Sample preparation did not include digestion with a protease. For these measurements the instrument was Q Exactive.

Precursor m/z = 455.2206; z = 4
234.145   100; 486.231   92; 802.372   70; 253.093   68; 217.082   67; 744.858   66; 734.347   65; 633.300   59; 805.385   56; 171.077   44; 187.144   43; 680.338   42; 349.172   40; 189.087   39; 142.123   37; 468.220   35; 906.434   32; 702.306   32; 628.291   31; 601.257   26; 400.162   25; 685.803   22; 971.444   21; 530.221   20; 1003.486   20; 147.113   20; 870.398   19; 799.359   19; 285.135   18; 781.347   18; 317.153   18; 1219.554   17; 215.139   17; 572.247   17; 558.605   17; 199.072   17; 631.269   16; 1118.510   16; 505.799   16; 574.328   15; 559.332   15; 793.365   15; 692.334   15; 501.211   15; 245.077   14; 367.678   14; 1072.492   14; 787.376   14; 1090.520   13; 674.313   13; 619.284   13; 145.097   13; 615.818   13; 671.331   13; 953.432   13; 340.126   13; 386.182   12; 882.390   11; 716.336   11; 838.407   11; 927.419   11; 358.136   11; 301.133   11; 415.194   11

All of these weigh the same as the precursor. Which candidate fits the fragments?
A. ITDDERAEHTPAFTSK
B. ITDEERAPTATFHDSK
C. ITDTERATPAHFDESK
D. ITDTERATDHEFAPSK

B; ITDEERAPTATFHDSK. Matched b and y ions by option: 6 for A, 16 for B, 5 for C and 6 for D.

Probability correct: 99%
Peak identities: y1 147.11, y2 234.15, y3 349.17, y4 486.23, y5 633.30, y5 2+ 317.15, y6 734.35, y6 2+ 367.68, y7 805.39, y8 906.43, y9 1003.49, y11 2+ 615.82, y12 2+ 680.34, y13 2+ 744.86, y14 2+ 802.37, b2 215.14, y4-H2O 468.22, y6-H2O 716.34, y7-H2O 787.38, y12-H2O 2+ 671.33, y14-H2O 2+ 793.37, a2 187.14, internal TD-CO 189.09, internal TD-H2O 199.07, internal TD 217.08, internal DE 245.08, internal HD 253.09, internal FH 285.14, internal HDS 340.13, internal TFH 386.18, internal FHD 400.16, internal EER 415.19, internal TFHD 501.21, internal DEER 530.22